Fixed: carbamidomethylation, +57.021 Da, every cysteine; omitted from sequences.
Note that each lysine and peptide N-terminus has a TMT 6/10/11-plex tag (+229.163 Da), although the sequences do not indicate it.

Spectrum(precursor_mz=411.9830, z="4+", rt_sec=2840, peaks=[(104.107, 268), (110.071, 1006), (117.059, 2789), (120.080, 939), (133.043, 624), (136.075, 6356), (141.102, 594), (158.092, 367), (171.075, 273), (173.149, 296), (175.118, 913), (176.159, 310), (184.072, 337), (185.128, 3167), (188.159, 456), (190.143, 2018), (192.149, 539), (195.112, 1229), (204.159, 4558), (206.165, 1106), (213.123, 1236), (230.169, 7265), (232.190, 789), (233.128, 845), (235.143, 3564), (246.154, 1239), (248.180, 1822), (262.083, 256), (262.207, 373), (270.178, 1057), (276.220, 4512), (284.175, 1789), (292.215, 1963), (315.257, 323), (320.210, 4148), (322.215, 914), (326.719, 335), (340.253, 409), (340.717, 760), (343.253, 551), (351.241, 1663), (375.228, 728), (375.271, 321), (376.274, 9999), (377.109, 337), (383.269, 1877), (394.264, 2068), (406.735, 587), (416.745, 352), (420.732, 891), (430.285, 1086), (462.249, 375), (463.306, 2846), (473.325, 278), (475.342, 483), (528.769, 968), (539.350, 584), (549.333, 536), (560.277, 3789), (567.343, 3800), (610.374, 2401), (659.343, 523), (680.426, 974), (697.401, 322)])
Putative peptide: ISHICTDNVK, 0.99
Mods: only the fixed ones
Formula: C65[13C]8H123N17[15N]2O21S
Theoretical neutral mass: 1643.9071 Da
Error: -2.5 ppm
Explained intensity: 32%
Species: Mus musculus
Fragment matches:
| m/z | ion |
|---|---|
| 110.071 | imm H |
| 133.043 | imm C(cam) |
| 230.169 | whole tag |
| 284.175 | b3++ |
| 315.257 | a1 |
| 340.717 | b4++ |
| 343.253 | b1 |
| 376.274 | y1 |
| 377.109 | int(CTD) |
| 420.732 | b5++ |
| 430.285 | b2 |
| 462.249 | b6-H2O++ |
| 475.342 | y2 |
| 528.769 | b7++ |
| 539.350 | a3 |
| 549.333 | b3-H2O |
| 567.343 | b3 |
| 680.426 | b4 |

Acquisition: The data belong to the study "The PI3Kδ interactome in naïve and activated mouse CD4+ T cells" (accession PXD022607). The sample was obtained from Mus musculus. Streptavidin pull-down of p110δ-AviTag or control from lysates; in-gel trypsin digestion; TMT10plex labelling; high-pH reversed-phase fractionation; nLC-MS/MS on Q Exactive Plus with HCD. Sample conditions: material: CD4+ T cell blasts; extract: streptavidin affinity purification; mixed: p110δ-AviTag vs control pull-down, unstimulated vs TCR-stimulated. Digestion of the proteins employed trypsin. The measurements used Q Exactive Plus as the mass spectrometer and HCD for fragmentation.